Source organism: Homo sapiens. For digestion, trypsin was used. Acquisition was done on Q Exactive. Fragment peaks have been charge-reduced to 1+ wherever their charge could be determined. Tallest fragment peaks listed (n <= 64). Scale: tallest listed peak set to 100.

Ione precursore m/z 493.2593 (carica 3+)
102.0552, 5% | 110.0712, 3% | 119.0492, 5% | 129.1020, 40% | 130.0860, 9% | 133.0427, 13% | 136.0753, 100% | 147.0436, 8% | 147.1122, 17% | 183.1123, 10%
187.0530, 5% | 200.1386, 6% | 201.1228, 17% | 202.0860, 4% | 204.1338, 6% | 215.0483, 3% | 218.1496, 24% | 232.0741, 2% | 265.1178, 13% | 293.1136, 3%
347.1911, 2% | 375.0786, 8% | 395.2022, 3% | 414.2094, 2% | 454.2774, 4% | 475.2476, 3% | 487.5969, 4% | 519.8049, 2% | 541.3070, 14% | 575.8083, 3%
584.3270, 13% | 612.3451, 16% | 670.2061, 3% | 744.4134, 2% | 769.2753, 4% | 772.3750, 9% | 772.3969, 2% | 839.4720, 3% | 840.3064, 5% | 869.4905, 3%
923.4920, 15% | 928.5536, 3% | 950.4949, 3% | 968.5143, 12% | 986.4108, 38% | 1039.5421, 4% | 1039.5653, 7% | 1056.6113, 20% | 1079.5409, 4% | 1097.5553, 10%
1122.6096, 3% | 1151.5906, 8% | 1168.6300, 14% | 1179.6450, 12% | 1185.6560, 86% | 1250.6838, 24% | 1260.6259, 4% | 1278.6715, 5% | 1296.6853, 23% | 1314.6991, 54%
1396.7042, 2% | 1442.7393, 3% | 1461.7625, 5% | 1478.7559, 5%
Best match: YEEQRPSLKEAK (99%)
Calculated monoisotopic mass: 1476.7573 Da
Precursor error: -0.8 ppm
Backbone bonds with an ion: 7 of 11
Source protein: Nexilin (NEXN, Q0ZGT2)
Species: Homo sapiens
Order not shown by the fragments: R5-K9
Fragment ions: y1 +K = 147.1122 | y2 +A = 218.1496 | y3 +E = 347.1911 | y8 = 928.5536 | y9 +Q = 1056.6113 | y10 +E = 1185.6560 | y11 +E = 1314.6991 | b2 +YE = 293.1136 | b10 = 1260.6259 | y1-H2O = 129.1020 | y1-NH3 = 130.0860 | y2-H2O = 200.1386 | y2-NH3 = 201.1228 | y9-H2O++ = 519.8049 | y10-NH3 = 1168.6300 | y10-H2O++ = 584.3270 | y11-H2O = 1296.6853 | a2 = 265.1178 | int(EQR) = 414.2094 | int(RPSL) = 454.2774 | imm. E = 102.0552 | imm. Y = 136.0753